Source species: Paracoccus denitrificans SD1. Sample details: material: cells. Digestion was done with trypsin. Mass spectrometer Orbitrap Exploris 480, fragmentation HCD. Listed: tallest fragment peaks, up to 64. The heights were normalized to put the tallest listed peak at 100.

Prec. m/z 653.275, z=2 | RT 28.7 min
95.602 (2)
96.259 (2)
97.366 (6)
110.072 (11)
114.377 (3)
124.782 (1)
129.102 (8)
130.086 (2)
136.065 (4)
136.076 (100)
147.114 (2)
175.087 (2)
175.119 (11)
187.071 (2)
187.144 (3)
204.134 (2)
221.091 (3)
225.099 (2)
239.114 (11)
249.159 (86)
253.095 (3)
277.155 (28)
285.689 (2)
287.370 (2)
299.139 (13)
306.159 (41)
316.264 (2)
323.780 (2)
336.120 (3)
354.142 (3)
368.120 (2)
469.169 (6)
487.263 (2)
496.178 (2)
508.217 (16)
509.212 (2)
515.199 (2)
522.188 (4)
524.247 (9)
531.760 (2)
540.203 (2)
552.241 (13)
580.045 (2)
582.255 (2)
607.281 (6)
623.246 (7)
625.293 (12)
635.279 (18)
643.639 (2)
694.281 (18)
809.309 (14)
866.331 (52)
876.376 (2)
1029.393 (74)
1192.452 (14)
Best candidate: IYYGDADSDMR [very high]
Mods: none | Chemical formula: C55H80N14O21S | Intensity explained: 73% | Bonds covered: 9 of 10 | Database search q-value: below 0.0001 | Source protein: Class B acid phosphatase (Pden_4654, A1BB21) | Neutral mass: 1304.535 Da | Order not shown by the fragments: S8-D9
Ion assignments:
175.119: y1
306.159: y2
508.217: y4
623.246: y5
694.281: y6
809.309: y7
866.331: y8
1029.393: y9
515.199: y9²⁺
1192.452: y10
277.155: b2
249.159: a2
187.071: internal-DA
221.091: internal-YG
336.120: internal-YGD
136.076: immonium Y